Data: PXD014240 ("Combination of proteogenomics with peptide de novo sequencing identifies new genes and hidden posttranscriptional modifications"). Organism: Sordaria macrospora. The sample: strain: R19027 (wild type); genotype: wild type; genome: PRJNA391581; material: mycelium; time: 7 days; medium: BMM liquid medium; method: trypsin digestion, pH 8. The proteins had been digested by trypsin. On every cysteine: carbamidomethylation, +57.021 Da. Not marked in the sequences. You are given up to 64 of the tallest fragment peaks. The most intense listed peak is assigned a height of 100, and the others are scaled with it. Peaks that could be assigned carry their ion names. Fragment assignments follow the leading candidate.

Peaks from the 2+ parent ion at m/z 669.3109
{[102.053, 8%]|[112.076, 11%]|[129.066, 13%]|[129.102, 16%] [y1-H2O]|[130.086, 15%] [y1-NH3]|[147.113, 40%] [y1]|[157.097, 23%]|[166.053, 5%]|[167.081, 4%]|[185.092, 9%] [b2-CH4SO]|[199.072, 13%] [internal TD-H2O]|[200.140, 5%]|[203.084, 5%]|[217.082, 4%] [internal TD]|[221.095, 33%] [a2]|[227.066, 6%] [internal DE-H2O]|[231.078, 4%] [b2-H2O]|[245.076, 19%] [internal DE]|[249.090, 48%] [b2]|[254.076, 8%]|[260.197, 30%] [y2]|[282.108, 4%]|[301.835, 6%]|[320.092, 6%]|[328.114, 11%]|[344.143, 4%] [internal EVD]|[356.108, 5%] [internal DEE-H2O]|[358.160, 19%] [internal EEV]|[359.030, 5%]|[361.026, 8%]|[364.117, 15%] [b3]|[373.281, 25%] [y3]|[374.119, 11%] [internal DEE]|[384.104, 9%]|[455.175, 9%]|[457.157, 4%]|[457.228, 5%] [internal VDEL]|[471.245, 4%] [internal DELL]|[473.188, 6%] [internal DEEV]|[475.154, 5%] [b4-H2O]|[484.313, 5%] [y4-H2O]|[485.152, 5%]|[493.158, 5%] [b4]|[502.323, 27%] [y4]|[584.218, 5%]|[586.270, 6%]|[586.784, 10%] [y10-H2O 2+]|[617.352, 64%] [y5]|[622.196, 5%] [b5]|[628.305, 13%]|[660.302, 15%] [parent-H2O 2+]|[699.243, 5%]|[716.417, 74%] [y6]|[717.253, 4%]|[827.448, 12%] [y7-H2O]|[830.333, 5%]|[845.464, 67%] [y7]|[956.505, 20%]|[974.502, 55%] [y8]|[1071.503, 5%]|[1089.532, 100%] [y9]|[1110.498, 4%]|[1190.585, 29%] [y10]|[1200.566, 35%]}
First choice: M(ox)TDEEVDELLK
Probability: 99%
Modified residues: oxidation on M1; Formula: C55H92N12O24S; Precursor error: +0.3 ppm; Share of listed intensity explained: 76%; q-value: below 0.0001; Protein: Calmodulin (SMACR_04743, A0A8S9A6H6); Residues whose order the peaks leave open: none